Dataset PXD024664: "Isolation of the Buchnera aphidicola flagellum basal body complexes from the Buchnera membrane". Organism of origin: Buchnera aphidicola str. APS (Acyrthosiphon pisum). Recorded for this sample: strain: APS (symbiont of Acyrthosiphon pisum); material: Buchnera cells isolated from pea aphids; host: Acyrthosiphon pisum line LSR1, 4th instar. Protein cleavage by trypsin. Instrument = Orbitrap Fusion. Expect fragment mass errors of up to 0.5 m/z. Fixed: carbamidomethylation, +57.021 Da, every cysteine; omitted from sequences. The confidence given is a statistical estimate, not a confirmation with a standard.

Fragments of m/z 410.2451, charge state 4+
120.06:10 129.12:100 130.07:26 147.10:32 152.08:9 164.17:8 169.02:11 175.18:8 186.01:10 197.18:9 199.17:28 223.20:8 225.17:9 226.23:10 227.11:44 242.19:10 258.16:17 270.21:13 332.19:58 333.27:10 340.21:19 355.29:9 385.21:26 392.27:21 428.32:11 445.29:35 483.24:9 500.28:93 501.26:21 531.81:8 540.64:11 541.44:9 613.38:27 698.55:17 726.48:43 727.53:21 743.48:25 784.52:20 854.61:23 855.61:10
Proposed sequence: RIDDLIKPEILGQK
Confidence in the match: very high
Calculated mass: 1636.9512 Da
Error: +0.1 ppm
Bonds covered: 9 of 13
Order not shown by the fragments: R1-I2, P8-I10, G12-Q13
Labelled peaks:
147.10 y1
332.19 y3
445.29 y4
223.20 y4²⁺
784.52 y7
270.21 b2
385.21 b3
500.28 b4
613.38 b5
726.48 b6
854.61 b7
258.16 y2-NH3
483.24 b4-NH3
531.81 b9-H2O²⁺
242.19 a2
129.12 a1 or y1-H2O
501.26 b4 isotope
727.53 b6 isotope
855.61 b7 isotope